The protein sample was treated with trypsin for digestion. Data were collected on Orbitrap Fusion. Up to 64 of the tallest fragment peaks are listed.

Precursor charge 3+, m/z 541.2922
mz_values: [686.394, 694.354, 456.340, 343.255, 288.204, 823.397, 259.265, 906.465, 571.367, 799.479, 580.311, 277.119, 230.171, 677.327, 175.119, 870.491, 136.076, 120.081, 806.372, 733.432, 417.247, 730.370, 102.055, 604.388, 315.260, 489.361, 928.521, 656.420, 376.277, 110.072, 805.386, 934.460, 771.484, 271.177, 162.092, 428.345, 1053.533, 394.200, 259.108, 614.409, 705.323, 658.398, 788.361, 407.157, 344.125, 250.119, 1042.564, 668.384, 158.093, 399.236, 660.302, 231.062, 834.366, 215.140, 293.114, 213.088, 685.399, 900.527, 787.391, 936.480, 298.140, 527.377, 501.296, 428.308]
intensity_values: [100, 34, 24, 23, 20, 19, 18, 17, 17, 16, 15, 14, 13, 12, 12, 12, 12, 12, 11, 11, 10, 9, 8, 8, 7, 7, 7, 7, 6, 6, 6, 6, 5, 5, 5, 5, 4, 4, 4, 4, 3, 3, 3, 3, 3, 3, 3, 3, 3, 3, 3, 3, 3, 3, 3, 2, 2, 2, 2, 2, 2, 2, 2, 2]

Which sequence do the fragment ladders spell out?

The precursor ion at m/z 541.2922 carries charge 3+, so its neutral mass is 1620.855 Da.

Reading the y ions from the C-terminus, with water plus a proton (19.018) as the start:
y1 175.119: +156.101 = R
y2 288.204: +113.085 = L/I
y3 417.247: +129.043 = E
y4 580.311: +163.064 = Y
y5 694.354: +114.043 = N
y6 823.397: +129.043 = E
y7 936.480: +113.083 = L/I
How far from the last y ion to MH+? 685.38 = a gap that this step does not resolve

b ions read from the N-terminal end; the starting point is a proton (1.007):
b1 343.255: +342.248 = L/I with the terminal +229.16
b2 456.340: +113.085 = L/I
b3 571.367: +115.027 = perhaps D
b4 686.394: +115.027 = D
b5 799.479: +113.085 = L/I
b6 928.521: +129.042 = E
b7 1042.564: +114.043 = N

The steps fix (tmt)-LL{115.027}DLENYELR, where a mass stands for residues that they leave open. L stands for leucine or isoleucine, which have the same mass.

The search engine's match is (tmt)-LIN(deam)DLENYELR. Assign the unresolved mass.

N(deam) weighs 115.027, for the gap of 115.027.
The peptide's calculated mass is 1620.856 Da.

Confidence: 0.99
Explained peaks:
102.055	E immonium
136.076	Y immonium
158.093	y1-NH3
175.119	y1
230.171	intact tag
231.062	internal-N(deam)D
271.177	y2-NH3
288.204	y2
293.114	internal-YE
315.260	a1
343.255	b1
399.236	y3-H2O
407.157	internal-ENY
417.247	y3
428.345	a2
456.340	b2
571.367	b3
580.311	y4
658.398	a4
668.384	b4-H2O
677.327	y5-NH3
686.394	b4
694.354	y5
771.484	a5
799.479	b5
805.386	y6-H2O
806.372	y6-NH3
823.397	y6
900.527	a6
928.521	b6
936.480	y7
1042.564	b7